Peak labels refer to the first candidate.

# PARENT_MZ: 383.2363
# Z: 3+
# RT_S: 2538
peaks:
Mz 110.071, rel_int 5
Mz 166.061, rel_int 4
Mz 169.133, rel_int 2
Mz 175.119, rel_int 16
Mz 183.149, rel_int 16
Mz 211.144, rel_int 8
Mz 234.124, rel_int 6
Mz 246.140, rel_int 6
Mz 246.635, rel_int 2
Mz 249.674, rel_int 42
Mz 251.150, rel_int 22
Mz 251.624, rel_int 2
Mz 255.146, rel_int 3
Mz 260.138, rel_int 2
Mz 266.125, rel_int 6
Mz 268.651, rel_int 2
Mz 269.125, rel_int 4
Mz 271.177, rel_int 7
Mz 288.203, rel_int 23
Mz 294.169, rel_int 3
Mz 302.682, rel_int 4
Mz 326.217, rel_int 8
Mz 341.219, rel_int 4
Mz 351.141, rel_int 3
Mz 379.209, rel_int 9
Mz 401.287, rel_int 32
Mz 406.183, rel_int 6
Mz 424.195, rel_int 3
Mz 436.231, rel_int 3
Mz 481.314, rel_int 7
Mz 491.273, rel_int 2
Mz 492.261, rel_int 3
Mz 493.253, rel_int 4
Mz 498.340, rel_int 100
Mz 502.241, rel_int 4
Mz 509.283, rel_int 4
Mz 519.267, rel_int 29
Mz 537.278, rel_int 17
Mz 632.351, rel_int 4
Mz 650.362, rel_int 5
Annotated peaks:
- y1 +R, 175.119
- y2 +L, 288.203
- y3 +I, 401.287
- y4 +P, 498.340
- y4++, 249.674
- b2 +IH, 251.150
- b3 +Q, 379.209
- b4 +G, 436.231
- b5 +T, 537.278
- b6 +L, 650.362
- y2-NH3, 271.177
- y4-NH3, 481.314
- b5-H2O, 519.267
- b5-H2O++, 260.138
- b6-H2O, 632.351
- a5, 509.283
- internal LP-CO, 183.149
- internal LP, 211.144
- internal HQ, 266.125
- internal HQGT, 424.195
- immonium H, 110.071
Candidates, best first:
1. IHQGTLPILR, probability 0.99
Molecular formula: C52H90N16O13
Calculated monoisotopic mass: 1146.6873 Da
Precursor error: -0.2 ppm
Matched intensity: 83%
Bond coverage: 8 of 9
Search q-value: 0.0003

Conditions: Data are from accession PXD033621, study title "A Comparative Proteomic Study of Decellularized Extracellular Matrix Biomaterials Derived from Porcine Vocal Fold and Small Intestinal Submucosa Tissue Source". Origin (species): Sus scrofa. Experimental condition: material: vocal fold; treatment: decellularized. Cleavage enzyme: trypsin. MS instrument: Orbitrap Fusion.